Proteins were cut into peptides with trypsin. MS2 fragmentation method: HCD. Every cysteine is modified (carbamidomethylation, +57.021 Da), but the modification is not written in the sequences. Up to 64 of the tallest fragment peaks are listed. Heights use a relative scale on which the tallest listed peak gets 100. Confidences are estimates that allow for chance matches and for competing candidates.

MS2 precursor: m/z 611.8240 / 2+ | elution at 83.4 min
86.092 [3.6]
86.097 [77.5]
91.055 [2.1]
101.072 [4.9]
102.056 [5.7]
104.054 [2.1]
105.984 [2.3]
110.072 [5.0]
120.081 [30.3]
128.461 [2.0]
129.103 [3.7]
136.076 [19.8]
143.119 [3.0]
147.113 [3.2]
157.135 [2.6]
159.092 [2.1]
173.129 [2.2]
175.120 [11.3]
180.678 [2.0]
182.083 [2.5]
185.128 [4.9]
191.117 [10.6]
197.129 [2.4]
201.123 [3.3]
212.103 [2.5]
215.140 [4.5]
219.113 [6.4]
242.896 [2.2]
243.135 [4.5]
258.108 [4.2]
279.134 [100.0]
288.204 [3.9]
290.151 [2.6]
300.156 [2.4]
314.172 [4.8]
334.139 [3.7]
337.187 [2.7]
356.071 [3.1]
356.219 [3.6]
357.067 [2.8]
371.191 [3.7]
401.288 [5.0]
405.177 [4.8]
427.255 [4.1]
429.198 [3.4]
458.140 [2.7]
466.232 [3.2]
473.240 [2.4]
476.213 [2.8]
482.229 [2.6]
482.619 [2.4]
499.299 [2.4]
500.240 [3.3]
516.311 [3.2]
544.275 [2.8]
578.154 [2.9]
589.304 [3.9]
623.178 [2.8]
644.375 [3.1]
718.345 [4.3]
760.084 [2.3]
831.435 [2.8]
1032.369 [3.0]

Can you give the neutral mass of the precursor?
1221.633 Da, calculated as (m/z − 1.00728) × 2.

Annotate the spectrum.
[(182.083, "y1"), (279.134, "y2"), (219.113, "b2"), (290.151, "b3"), (405.177, "b4"), (476.213, "b5"), (589.304, "b6"), (718.345, "b7"), (831.435, "b8"), (191.117, "a2"), (157.135, "internal AL-CO"), (185.128, "internal AL"), (215.140, "internal LE-CO"), (243.135, "internal LE"), (258.108, "internal ADA"), (300.156, "internal DAL"), (314.172, "internal ALE"), (334.139, "internal FAD"), (356.219, "internal LEL"), (371.191, "internal ADAL"), (427.255, "internal ALEL"), (429.198, "internal DALE"), (86.097, "Imm-L/I"), (102.056, "Imm-E"), (120.081, "Imm-F"), (136.076, "Imm-Y")]

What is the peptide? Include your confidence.
AFADALELIPY (prob. 0.99)

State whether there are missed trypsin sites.
Zero.